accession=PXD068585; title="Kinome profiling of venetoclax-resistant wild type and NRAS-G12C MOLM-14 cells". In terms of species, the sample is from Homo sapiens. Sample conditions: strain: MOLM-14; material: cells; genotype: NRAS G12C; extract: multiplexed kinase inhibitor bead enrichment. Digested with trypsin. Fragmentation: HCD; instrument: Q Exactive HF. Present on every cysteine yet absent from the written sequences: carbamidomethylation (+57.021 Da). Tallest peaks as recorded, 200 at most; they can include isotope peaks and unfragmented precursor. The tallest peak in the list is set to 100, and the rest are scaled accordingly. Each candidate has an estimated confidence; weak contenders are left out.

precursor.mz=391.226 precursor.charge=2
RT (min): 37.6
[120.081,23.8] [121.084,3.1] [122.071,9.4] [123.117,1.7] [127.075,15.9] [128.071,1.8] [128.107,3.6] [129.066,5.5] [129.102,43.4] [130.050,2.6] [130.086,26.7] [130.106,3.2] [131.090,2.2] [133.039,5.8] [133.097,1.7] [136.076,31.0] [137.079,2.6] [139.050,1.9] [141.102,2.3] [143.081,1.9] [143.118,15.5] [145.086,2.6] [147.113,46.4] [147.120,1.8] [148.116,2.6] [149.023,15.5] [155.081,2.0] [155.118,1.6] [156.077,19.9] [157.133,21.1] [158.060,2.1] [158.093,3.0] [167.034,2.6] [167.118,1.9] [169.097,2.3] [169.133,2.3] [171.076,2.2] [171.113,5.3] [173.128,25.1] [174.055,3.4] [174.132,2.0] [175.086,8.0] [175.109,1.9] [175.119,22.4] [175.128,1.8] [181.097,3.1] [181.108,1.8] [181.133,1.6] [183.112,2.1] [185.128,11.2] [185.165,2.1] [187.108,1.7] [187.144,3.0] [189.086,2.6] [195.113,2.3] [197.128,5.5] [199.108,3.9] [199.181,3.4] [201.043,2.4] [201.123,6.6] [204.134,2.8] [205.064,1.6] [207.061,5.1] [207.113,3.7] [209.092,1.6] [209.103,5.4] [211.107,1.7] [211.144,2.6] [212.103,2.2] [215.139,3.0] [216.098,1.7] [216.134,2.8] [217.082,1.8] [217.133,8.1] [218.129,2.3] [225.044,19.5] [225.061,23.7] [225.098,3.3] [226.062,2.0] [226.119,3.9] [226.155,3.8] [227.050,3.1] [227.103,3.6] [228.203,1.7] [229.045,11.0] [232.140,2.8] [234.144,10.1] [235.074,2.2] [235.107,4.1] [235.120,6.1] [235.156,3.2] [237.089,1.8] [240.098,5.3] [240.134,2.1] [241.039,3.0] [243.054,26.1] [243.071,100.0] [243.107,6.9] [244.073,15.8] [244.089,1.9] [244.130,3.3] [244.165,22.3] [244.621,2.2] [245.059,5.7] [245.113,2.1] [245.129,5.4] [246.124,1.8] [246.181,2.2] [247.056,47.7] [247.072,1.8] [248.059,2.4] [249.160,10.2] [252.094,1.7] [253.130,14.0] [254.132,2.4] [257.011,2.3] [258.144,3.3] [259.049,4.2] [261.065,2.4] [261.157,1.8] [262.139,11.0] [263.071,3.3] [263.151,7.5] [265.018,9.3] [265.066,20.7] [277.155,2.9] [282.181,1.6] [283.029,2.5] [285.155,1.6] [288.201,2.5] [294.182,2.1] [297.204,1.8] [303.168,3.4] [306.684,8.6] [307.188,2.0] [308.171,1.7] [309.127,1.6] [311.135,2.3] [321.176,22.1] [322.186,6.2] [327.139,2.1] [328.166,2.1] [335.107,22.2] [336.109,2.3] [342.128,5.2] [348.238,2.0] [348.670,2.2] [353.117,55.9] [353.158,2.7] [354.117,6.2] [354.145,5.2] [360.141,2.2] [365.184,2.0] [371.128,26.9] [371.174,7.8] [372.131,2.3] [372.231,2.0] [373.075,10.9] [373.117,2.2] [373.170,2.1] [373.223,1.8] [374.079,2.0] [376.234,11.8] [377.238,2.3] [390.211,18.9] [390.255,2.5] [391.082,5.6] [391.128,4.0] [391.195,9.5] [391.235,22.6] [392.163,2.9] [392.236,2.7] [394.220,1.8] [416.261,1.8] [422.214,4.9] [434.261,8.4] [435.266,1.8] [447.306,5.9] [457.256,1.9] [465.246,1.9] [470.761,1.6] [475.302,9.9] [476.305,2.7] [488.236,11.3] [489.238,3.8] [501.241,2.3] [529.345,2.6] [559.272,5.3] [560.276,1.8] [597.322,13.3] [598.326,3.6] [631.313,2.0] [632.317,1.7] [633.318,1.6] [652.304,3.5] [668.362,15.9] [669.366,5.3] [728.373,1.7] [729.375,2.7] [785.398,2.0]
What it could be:
1. IAYISSK, confident, 99%
Theoretical neutral mass: 780.4382 Da | Explained intensity: 20% | Bonds covered: 6 of 6 | Protein's organism: Homo sapiens | Residues the ladder does not order: none
What each peak is: 147.113 = y1 +K | 234.144 = y2 +S | 321.176 = y3 +S | 434.261 = y4 +I | 597.322 = y5 +Y | 668.362 = y6 +A | 185.128 = b2 +IA | 129.102 = y1-H2O | 130.086 = y1-NH3 | 216.134 = y2-H2O | 303.168 = y3-H2O | 167.118 = b2-H2O | 157.133 = a2 | 136.076 = Imm-Y | 130.106 = y1-H2O+i | 131.090 = y1-NH3+i | 137.079 = Imm-Y+i | 148.116 = y1+i | 435.266 = y4+i | 598.326 = y5+i | 669.366 = y6+i